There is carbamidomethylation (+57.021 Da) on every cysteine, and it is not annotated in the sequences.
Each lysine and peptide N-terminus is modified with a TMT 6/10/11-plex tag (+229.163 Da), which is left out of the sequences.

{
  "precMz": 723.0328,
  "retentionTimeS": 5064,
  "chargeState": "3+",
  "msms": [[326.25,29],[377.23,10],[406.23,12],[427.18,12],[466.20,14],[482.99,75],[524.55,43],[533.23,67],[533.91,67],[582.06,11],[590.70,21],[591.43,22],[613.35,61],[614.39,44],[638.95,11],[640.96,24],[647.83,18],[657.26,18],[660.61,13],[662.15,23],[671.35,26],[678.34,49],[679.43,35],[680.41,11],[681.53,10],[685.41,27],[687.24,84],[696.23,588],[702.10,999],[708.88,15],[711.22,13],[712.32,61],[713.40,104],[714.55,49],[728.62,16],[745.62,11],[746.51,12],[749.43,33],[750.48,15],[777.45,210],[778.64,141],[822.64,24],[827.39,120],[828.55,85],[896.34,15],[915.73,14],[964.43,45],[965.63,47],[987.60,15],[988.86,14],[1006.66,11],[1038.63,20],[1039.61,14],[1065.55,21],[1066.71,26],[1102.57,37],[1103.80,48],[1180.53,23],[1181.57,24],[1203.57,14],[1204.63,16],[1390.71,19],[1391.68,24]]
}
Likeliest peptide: M(ox)FPGVPLDTHDVFQYR
Estimated confidence: 0.99
Modifications: oxidation on M1; Calculated monoisotopic mass: 2166.0771 Da; Precursor error: -0.2 ppm; Bond coverage: 9 of 15; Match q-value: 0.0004; Neutral mass: 2166.077 Da
What each peak is:
  613.35 y4
  712.32 y5
  827.39 y6
  964.43 y7
  1065.55 y8
  533.23 y8++
  1180.53 y9
  590.70 y9++
  1390.71 y11
  696.23 y11++
  822.64 y14++
  678.34 b4
  777.45 b5
  1102.57 b8
  749.43 a5
  687.24 y11-NH3++ or y11-H2O++

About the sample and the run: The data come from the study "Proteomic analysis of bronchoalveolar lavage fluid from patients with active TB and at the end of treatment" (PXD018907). Organism of origin: Homo sapiens. Peptides were produced with trypsin as the protease. The mass spectrometer used was Orbitrap Fusion Lumos, with CID as the fragmentation method. Fragment m/z values are accurate only to about 0.5.